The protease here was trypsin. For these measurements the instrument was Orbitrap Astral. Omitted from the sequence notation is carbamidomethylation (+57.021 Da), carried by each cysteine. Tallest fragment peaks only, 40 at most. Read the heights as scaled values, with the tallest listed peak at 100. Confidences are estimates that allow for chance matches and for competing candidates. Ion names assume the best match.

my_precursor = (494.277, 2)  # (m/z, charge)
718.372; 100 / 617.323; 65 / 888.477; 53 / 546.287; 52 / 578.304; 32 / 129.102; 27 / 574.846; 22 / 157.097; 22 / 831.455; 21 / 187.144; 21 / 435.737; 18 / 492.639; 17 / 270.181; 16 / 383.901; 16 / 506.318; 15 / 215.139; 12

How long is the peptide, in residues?
9 residues long.

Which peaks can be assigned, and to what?
a2 = 129.102 | b2 = 157.097 | internal-LT-CO = 187.144 | internal-LT = 215.139 | b3 = 270.181 | y8-H2O 2+ = 435.737 | y4 = 546.287 | y5 = 617.323 | y6 = 718.372 | y7 = 831.455 | y8 = 888.477

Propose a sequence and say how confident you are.
  VGLTAEELR (99%)

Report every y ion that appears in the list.
y4, y5, y6, y7 and y8.

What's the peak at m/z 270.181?
The peak at m/z 270.181 comes from b3, that is, the first 3 residues (VGL), charge 1+.